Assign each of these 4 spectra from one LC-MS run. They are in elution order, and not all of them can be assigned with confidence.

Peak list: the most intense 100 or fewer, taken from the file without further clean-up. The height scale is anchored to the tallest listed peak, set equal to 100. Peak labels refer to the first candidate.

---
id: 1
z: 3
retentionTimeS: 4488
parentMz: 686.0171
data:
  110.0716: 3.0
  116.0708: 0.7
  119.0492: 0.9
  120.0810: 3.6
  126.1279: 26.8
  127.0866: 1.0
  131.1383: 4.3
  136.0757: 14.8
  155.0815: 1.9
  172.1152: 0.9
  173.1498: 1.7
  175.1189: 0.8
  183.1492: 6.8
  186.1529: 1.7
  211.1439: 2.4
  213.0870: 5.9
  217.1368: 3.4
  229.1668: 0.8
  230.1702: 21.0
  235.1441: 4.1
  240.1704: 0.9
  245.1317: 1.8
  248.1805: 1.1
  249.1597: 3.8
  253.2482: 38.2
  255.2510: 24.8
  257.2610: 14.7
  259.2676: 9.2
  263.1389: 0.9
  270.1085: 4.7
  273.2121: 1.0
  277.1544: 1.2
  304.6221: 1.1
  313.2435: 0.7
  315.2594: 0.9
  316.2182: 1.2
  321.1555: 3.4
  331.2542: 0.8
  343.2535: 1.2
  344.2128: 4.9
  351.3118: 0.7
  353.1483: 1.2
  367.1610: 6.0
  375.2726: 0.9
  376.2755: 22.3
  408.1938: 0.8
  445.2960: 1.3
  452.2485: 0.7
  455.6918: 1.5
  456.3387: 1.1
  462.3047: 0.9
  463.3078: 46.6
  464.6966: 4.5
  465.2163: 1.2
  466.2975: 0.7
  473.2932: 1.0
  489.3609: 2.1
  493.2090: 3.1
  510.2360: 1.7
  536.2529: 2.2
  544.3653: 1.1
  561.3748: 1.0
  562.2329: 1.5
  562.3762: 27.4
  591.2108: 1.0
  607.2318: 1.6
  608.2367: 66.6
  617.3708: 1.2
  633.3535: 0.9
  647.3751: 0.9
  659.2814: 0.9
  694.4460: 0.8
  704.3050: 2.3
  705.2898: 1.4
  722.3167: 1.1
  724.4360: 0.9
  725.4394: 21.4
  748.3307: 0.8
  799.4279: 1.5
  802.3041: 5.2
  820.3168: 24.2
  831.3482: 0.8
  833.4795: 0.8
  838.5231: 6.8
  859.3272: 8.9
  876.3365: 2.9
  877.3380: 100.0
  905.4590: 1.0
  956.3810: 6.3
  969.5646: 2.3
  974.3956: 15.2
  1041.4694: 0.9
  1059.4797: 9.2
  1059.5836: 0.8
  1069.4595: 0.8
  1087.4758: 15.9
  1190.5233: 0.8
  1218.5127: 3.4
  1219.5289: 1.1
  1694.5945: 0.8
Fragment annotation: 376.28: y1+, 463.31: y2+, 562.38: y3+, 725.44: y4+, 838.52: y5+, 969.56: y6+, 344.21: b1+, 493.21: b2+, 608.24: b3+, 705.29: b4+, 820.32: b5+, 877.34: b6+, 974.40: b7+, 1087.48: b8+, 1218.51: b9+, 445.30: y2-H2O+, 544.37: y3-H2O+, 591.21: b3-NH3+, 802.30: b5-H2O+, 859.33: b6-H2O+, 956.38: b7-H2O+, 1069.46: b8-H2O+, 316.22: a1+, 465.22: a2+, 1059.48: a8+, 1190.52: a9+, 127.09: internal-GP-CO, 155.08: internal-GP, 183.15: internal-PL-CO, 211.14: internal-PL, 213.09: internal-DP, 217.14: internal-LM-CO, 235.14: internal-YV-CO, 245.13: internal-LM, 249.16: internal-LY-CO, 263.14: internal-YV, 270.11: internal-PDG, 277.15: internal-LY, 367.16: internal-PDGP, 408.19: internal-MLY, 136.08: Imm-Y, 230.17: whole tag, 126.13: reporter, 131.14: reporter
Peptide call: [+229.1629]-NC[+45.9877]DPDGPLMLYVSK[+229.1629]
Reliability: highly likely, 90%

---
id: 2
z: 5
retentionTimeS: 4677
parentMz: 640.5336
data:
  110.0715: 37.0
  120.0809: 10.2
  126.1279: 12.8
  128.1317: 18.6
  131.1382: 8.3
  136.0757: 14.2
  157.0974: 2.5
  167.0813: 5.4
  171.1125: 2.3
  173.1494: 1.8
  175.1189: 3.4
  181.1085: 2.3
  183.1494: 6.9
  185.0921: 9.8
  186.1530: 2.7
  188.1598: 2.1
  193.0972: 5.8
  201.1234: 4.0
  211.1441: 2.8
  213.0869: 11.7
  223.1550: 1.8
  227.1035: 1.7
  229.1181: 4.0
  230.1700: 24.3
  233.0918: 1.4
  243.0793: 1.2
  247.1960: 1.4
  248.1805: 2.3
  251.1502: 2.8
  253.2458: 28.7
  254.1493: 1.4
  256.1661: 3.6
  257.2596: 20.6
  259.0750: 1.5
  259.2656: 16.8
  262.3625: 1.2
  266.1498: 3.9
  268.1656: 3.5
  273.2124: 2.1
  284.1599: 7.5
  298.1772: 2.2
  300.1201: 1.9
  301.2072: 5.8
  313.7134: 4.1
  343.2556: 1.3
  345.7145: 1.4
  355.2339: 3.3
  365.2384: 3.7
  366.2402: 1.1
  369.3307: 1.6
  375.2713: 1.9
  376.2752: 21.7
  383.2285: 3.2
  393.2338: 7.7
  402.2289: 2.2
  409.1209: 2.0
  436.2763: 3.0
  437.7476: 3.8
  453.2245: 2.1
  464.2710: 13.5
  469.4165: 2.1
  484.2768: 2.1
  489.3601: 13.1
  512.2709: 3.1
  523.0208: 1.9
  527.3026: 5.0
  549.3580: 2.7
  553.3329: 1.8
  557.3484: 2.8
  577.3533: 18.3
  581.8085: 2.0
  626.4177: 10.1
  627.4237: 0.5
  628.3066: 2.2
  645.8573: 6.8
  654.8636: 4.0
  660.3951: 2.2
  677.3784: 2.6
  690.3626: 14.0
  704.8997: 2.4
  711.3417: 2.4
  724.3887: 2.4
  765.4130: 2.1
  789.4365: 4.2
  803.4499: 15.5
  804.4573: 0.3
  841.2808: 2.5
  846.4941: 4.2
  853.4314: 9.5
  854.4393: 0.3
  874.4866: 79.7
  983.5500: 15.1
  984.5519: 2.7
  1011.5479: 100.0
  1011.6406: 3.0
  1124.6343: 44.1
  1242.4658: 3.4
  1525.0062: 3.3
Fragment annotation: 376.28: y1+, 489.36: y2+, 626.42: y3+, 313.71: y3++, 393.23: b1+, 464.27: b2+, 577.35: b3+, 724.39: b4+, 853.43: b5+, 660.40: b4-CH4SO+, 789.44: b5-CH4SO+, 365.24: a1+, 436.28: a2+, 549.36: a3+, 268.17: internal-PIG, 300.12: internal-DSP, 110.07: Imm-H, 136.08: Imm-Y, 230.17: whole tag, 126.13: reporter, 128.13: reporter, 131.14: reporter, 366.24: a1+ iso1, 627.42: y3+ iso1, 854.44: b5+ iso1
Peptide call: [+229.1629]-YALM[+15.9949]EMGYDSPDLPIGM[+15.9949]VTNLHLK[+229.1629]
Reliability: about even, 50%
Close rivals: [+229.1629]-YALM[+15.9949]EM[+15.9949]GYDSPDLPIGMVTNLHLK[+229.1629] - less likely, 35%
Positional isomers that this scan does not fully resolve.
From protein: Poly [ADP-ribose] polymerase (KIW84_074439, A0A9D4VTX5)

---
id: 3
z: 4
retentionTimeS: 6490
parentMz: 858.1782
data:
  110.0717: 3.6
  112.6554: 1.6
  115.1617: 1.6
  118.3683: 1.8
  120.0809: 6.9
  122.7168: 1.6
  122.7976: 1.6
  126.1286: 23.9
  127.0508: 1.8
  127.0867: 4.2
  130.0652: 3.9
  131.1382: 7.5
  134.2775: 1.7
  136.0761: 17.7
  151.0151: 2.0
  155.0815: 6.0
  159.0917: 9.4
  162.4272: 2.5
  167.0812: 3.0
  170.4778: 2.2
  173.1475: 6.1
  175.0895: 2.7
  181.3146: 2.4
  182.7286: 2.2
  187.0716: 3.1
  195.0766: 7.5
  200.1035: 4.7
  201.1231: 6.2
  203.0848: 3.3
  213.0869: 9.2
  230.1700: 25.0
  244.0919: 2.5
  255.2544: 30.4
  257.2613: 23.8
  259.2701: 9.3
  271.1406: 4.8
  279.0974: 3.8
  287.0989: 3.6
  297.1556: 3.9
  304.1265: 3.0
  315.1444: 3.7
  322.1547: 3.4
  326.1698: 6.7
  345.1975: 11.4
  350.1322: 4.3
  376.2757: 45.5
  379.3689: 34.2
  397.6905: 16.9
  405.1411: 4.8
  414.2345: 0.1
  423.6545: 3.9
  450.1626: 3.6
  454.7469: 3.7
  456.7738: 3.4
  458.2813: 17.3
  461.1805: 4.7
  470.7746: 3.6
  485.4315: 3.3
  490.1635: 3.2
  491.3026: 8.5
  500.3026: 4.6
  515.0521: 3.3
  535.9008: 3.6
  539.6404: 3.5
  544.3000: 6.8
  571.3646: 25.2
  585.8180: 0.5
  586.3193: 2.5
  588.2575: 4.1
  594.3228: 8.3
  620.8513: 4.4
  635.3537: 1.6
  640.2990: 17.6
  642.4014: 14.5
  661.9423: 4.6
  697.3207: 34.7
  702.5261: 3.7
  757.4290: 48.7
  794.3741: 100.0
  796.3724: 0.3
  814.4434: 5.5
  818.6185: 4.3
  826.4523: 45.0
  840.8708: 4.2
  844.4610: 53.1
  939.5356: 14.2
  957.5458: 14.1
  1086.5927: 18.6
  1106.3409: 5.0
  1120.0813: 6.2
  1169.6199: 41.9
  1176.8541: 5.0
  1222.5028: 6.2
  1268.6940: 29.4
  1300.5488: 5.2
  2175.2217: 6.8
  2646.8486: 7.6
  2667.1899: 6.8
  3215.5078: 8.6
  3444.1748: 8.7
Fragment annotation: 376.28: y1+, 491.30: y2+, 640.30: y3+, 697.32: y4+, 794.37: y5+, 397.69: y5++, 345.20: b1+, 458.28: b2+, 571.36: b3+, 642.40: b4+, 757.43: b5+, 844.46: b6+, 957.55: b7+, 1086.59: b8+, 826.45: b6-H2O+, 939.54: b7-H2O+, 1169.62: b9-H2O+, 1268.69: b10-H2O+, 127.09: internal-PG-CO, 155.08: internal-PG, 175.09: internal-MA-CO, 187.07: internal-AD, 200.10: internal-AQ, 201.12: internal-SI, 203.08: internal-MA, 271.14: internal-AAQ, 279.10: internal-YD, 287.10: internal-DGN, 315.14: internal-QW, 450.16: internal-YDGN, 136.08: Imm-Y, 159.09: Imm-W, 230.17: whole tag, 126.13: reporter, 131.14: reporter
Peptide call: [+229.1629]-DLIADSIETVMAAQWYDGNISIPGC[+45.9877]DK[+229.1629]
Reliability: highly likely, 90%
From protein: dihydroxy-acid dehydratase (KIW84_014941, A0A9D5BNY2)

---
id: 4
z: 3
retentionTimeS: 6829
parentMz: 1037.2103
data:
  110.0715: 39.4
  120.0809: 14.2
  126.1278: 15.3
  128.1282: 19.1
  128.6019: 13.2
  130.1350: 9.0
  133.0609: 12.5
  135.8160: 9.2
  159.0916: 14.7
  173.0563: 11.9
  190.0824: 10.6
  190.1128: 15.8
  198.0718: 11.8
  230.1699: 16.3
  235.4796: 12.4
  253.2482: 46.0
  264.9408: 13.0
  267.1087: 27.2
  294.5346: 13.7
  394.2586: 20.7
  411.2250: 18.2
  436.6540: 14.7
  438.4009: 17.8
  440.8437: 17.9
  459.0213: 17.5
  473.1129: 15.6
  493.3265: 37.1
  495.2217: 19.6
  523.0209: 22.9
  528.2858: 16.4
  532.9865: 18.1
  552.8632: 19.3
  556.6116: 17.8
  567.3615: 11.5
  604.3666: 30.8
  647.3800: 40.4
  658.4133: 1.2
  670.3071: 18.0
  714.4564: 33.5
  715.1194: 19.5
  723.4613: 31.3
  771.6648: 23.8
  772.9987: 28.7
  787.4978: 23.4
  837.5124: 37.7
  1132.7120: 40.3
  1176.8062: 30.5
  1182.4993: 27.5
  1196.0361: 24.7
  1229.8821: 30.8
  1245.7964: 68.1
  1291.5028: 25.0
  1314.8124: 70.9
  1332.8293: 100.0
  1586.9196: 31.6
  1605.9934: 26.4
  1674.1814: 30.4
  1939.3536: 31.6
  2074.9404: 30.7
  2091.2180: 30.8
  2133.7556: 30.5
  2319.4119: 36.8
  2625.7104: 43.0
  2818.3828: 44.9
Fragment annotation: 133.06: y1+, 190.08: y2+, 394.26: b3++, 493.33: b5++, 1132.71: b6+, 1245.80: b7+, 1332.83: b8+, 723.46: b9++, 773.00: b10++, 837.51: b11++, 173.06: y2-NH3+, 1314.81: b8-H2O+, 714.46: b9-H2O++, 495.22: internal-VEHE, 110.07: Imm-H, 120.08: Imm-F, 159.09: Imm-W, 230.17: whole tag, 126.13: reporter, 128.13: reporter, 130.14: reporter
Peptide call: [+229.1629]-K[+229.1629]AEVVFLSIVEHEVEFWNMSSGN
Reliability: highly likely, 90%
Chemical formula: C136[13C]8H219N31[15N]2O41S
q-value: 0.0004
From protein: aminopyrimidine aminohydrolase (KIW84_040874, A0A9D4X6M2)

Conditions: Sample origin: Lathyrus oleraceus subsp. oleraceus. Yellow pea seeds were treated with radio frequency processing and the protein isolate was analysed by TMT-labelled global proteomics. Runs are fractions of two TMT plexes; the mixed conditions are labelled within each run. The sample: material: seed protein isolate. Digestion: trypsin. MS/MS acquired on Q Exactive.